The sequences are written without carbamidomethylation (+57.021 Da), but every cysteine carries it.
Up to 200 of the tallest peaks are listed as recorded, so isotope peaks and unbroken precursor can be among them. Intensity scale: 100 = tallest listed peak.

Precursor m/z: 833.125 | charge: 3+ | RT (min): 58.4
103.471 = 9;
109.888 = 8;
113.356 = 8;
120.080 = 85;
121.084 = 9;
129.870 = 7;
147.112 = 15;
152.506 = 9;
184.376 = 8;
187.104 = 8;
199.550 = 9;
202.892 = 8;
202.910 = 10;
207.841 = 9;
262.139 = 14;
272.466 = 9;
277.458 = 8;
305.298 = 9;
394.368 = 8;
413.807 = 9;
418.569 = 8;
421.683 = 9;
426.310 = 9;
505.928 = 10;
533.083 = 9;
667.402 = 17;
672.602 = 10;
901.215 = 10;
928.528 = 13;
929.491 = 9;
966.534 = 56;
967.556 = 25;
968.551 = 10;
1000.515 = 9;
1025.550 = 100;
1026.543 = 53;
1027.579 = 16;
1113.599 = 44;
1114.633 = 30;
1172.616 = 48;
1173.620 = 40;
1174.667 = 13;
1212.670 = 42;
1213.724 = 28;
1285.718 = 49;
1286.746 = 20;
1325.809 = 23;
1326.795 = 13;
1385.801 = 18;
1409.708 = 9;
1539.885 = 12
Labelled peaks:
147.112: y1
262.139: y2
1025.550: y9
1172.616: y10
187.104: b2
966.534: b10
1113.599: b11
1212.670: b12
120.080: imm. F
121.084: imm. F M+1
1173.620: y10 M+1
Shortlist: {"SVRPGVAIADFVIFPPRWGVADK": "90%"}
Chemical formula: C118H181N31O29
Share of listed intensity explained: 45%
Protein match: Homogentisate 1,2-dioxygenase (HGD, Q93099)
Location: 305-327
Observed mass: 2496.353 Da
Order not fixed by the main ion series: S1-V2, R3-D10, P15-A21

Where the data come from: Organism: Homo sapiens. Cleavage enzyme: trypsin. Fragmentation technique: HCD.